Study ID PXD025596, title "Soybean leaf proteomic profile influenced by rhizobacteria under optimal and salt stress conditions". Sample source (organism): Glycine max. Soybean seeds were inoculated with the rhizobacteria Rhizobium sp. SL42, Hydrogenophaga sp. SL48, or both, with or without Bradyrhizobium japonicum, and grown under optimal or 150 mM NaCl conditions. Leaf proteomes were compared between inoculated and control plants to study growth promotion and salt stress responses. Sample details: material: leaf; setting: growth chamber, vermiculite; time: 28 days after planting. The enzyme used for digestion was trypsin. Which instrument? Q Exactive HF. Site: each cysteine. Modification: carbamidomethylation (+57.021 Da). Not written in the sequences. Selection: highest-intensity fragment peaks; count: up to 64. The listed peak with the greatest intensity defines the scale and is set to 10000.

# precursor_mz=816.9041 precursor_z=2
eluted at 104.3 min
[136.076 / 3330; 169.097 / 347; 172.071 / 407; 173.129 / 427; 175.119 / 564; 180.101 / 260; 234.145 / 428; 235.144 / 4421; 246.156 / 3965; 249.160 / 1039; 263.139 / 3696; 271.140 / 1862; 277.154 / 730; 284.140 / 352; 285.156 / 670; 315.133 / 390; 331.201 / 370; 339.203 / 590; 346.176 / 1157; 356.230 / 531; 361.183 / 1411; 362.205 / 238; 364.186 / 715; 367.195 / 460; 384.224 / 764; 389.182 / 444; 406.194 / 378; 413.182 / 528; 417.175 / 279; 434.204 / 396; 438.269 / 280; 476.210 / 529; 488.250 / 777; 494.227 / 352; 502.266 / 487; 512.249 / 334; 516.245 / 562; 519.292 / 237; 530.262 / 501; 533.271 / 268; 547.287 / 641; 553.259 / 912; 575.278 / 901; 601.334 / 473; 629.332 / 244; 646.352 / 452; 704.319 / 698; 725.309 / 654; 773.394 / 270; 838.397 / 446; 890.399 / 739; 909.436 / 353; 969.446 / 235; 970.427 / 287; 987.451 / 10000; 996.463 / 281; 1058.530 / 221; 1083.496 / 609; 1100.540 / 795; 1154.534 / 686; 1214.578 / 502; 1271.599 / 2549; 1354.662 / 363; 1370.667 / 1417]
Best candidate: VYVGNLPWEVDDAR (0.99)
Chemical formula: C74H109N19O23
Monoisotopic mass: 1631.7944 Da
Precursor mass error: -0.4 ppm
Precursor neutral mass: 1631.794 Da
Order not fixed by the main ion series: V1-Y2
Fragment annotation: imm(Y) (136.076), int. GN (172.071), y1 (175.119), a2 (235.144), y2 (246.156), b2 (263.139), int. VGN (271.140), int. PW (284.140), int. GNL (285.156), y3 (361.183), b3 (362.205), int. VGNL (384.224), int. PWE (413.182), int. YVGN (434.204), y4 (476.210), y8^2 (494.227), int. PWEV (512.249), b5-17 (516.245), b5 (533.271), y5 (575.278), b6-17 (629.332), b6 (646.352), y6 (704.319), y7 (890.399), y8-18 (969.446), y8-17 (970.427), y8 (987.451), b9 (1058.530), y9 (1100.540), y10 (1214.578), y11 (1271.599), y12 (1370.667)